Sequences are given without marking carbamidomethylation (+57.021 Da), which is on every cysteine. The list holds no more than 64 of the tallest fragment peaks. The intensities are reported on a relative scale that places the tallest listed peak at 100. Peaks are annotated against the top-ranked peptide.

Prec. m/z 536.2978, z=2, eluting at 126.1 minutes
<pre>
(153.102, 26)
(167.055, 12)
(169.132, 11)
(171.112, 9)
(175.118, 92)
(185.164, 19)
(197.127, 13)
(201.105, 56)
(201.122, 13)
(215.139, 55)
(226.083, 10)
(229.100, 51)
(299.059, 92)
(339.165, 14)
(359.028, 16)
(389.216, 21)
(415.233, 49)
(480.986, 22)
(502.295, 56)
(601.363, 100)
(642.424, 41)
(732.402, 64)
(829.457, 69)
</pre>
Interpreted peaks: 175.118 is y1; 389.216 is y3; 502.295 is y4; 601.363 is y5; 732.402 is y6; 829.457 is y7; 415.233 is y7++; 215.139 is a2; 201.105 is internal PM-CO; 229.100 is internal PM
Top candidate: ELPMVLVDR - high
Chemical formula: C47H82N12O14S
Monoisotopic mass: 1070.5794 Da
Error: +1.5 ppm
Matched intensity: 67%
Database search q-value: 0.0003
Precursor neutral mass: 1070.581 Da
Order not fixed by the main ion series: E1-L2, V7-D8

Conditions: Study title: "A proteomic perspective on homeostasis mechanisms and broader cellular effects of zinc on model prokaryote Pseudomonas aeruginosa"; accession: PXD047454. The origin of the sample is Pseudomonas aeruginosa PAO1. Proteomic study of how zinc availability affects Pseudomonas aeruginosa, comparing cultures grown in M9 minimal medium with or without 14.2 µM added Zn2+. Strain MPAO1 and a cntM knockout unable to make the zinc-complexing metabolite pseudopaline were used, with biological triplicates analysed by both DDA and DIA. Recorded for this sample: material: cells; medium: M9 minimal medium; time: 16 h (mid-log phase). Digestion: trypsin. Acquisition was done on Q Exactive.